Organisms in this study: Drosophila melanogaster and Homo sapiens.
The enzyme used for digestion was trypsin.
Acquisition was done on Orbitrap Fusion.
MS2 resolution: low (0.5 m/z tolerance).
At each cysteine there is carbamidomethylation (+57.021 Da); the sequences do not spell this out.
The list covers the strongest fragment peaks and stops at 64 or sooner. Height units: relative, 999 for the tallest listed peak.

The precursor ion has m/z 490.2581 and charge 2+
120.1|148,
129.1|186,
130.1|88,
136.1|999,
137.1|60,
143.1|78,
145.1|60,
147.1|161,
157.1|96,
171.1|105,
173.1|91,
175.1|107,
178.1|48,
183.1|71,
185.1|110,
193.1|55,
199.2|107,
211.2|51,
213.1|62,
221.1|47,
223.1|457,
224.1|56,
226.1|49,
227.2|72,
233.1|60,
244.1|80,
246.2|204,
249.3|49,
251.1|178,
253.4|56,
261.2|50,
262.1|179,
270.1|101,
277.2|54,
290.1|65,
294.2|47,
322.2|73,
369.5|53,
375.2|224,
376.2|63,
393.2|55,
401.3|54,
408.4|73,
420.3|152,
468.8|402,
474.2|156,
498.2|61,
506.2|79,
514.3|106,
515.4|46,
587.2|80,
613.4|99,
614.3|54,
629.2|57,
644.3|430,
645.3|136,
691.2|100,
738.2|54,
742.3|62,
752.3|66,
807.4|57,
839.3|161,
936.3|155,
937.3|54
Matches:
* DGYGLVLDK, 0.99
Mods: none
Elemental formula: C44H70N10O15
Calculated mass: 978.5022 Da
Bond coverage: 7 of 8
From protein: Pleiotropic regulator 1 (Tango4, Q9VYQ9)
Precursor neutral mass: 978.502 Da
Stretches of unproven order: D1-G2
Ion assignments:
| m/z | ion |
|---|---|
| 129.1 | y1-H2O |
| 136.1 | Y immonium |
| 145.1 | a2 |
| 147.1 | y1 |
| 173.1 | b2 |
| 244.1 | y2-H2O |
| 262.1 | y2 |
| 294.2 | y5++ |
| 375.2 | y3 |
| 376.2 | y3 13C |
| 393.2 | b4 |
| 474.2 | y4 |
| 506.2 | b5 |
| 587.2 | b6-H2O |
| 644.3 | y6 |
| 645.3 | y6 13C |
| 807.4 | y7 |